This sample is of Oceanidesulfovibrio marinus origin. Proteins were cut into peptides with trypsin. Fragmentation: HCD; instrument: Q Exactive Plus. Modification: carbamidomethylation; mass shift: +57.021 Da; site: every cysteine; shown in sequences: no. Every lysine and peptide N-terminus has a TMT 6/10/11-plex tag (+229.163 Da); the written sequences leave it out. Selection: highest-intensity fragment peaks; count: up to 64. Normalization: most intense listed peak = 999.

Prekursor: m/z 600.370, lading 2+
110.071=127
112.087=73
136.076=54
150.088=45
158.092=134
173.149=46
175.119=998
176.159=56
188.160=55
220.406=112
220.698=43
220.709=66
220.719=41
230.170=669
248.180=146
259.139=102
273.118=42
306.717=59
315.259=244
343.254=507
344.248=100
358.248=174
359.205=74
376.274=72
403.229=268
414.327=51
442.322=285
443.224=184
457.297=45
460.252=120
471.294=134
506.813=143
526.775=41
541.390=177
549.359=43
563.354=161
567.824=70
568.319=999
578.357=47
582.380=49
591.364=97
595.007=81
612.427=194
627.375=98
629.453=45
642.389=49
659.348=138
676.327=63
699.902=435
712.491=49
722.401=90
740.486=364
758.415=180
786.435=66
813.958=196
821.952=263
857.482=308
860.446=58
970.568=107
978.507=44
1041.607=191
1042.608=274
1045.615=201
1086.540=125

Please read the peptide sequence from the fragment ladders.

Taking the precursor at m/z 600.370 with its charge of 2+, we get a neutral mass of 1198.725 Da.

From the C-terminus, the y series, with water plus one proton (19.018) as its origin:
y1 175.119: +156.101 = R
y? 460.252: +285.133 = possibly E + R, or V + W (order not shown)
y? 659.348: +199.096 = possibly A + Q (order not shown)
y? 758.415: +99.067 = V
y? 857.482: +99.067 = V
MH+ minus the last y ion: 342.25 = L/I with the terminal +229.16

b ladder from the N-terminus, baseline proton = 1.007:
b1 343.254: +342.247 = L/I with the terminal +229.16
b2 442.322: +99.068 = V
b3 541.390: +99.068 = V
b4 612.427: +71.037 = A
b5 740.486: +128.059 = Q

Result: LVVAQ<285.133>R, incomplete where a mass is shown. Mass does not tell L from I, so L stands for either.

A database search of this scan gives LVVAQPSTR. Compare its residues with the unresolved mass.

285.133 Da is PST, whose residues add up to 285.132.
Whole peptide: calculated 1198.724 Da, measured 1198.725.

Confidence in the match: confident
Fragment ions: 112.087 -> immonium R-NH3; 158.092 -> y1-NH3; 175.119 -> y1; 230.170 -> intact tag; 259.139 -> y2-NH3; 315.259 -> a1; 343.254 -> b1; 414.327 -> a2; 442.322 -> b2; 443.224 -> y4-NH3; 460.252 -> y4; 541.390 -> b3; 591.364 -> p-H2O 2+; 612.427 -> b4; 659.348 -> y6; 712.491 -> a5; 740.486 -> b5; 758.415 -> y7; 857.482 -> y8